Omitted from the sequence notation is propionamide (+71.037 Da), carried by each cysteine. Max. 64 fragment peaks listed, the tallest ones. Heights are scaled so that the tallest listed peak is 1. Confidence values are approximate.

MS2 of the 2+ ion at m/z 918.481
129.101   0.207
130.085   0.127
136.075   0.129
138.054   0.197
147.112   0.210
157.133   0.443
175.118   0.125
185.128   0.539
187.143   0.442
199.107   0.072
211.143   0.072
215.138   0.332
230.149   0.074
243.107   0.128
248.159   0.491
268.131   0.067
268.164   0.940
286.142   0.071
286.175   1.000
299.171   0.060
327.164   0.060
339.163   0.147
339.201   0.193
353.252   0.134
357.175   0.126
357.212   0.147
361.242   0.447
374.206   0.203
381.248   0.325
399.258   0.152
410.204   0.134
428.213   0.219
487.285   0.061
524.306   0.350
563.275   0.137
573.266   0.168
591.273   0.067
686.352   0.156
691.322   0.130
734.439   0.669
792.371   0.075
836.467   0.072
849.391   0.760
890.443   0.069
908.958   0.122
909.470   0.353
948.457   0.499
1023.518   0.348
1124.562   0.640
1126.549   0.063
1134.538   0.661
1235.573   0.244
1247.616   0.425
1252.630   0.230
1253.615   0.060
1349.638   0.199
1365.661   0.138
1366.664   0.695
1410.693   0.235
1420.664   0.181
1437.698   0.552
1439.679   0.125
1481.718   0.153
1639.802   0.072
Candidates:
1) AITIANQTN(+0.98)CPLYITK	0.95
Modifications: deamidation on N9
Molecular formula: C81H134N20O26S
Share of listed intensity explained: 63%
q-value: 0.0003
Taxon: Homo sapiens
Observed mass: 1834.947 Da
Order not fixed by the main ion series: A1-I2, N9-C10, P11-L12
Assigned peaks:
129.101   0.207 y1-H2O
130.085   0.127 y1-NH3
136.075   0.129 imm Y
138.054   0.197 ?
147.112   0.210 y1
157.133   0.443 a2
175.118   0.125 ?
185.128   0.539 b2
187.143   0.442 int(IT-CO)
199.107   0.072 ?
211.143   0.072 int(PL)
215.138   0.332 int(IT)
230.149   0.074 y2-H2O
243.107   0.128 int(NQ)
248.159   0.491 y2
268.131   0.067 ?
268.164   0.940 b3-H2O
286.142   0.071 ?
286.175   1.000 b3
299.171   0.060 int(IAN)
327.164   0.060 ?
339.163   0.147 ?
339.201   0.193 ?
353.252   0.134 ?
357.175   0.126 ?
357.212   0.147 ?
361.242   0.447 y3
374.206   0.203 int(PLY)
381.248   0.325 b4-H2O
399.258   0.152 b4
410.204   0.134 ?
428.213   0.219 ?
487.285   0.061 ?
524.306   0.350 y4
563.275   0.137 ?
573.266   0.168 ?
591.273   0.067 ?
686.352   0.156 ?
691.322   0.130 ?
734.439   0.669 y6
792.371   0.075 ?
836.467   0.072 ?
849.391   0.760 ?
890.443   0.069 ?
908.958   0.122 ?
909.470   0.353 precursor-H2O²⁺
948.457   0.499 ?
1023.518   0.348 y8
1124.562   0.640 y9
1126.549   0.063 ?
1134.538   0.661 ?
1235.573   0.244 ?
1247.616   0.425 ?
1252.630   0.230 y10
1253.615   0.060 ?
1349.638   0.199 y11-NH3
1365.661   0.138 ?
1366.664   0.695 y11
1410.693   0.235 ?
1420.664   0.181 y12-NH3
1437.698   0.552 y12
1439.679   0.125 ?
1481.718   0.153 ?
1639.802   0.072 ?

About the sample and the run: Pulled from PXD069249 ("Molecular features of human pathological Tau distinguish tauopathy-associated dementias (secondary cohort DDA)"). Organism of origin: Homo sapiens. Sample conditions: material: brain tissue, Brodmann area 39; extract: sarkosyl-insoluble fraction; clinical group: corticobasal degeneration. The enzyme used for digestion was trypsin. How were the spectra acquired? On Q Exactive HF, using HCD.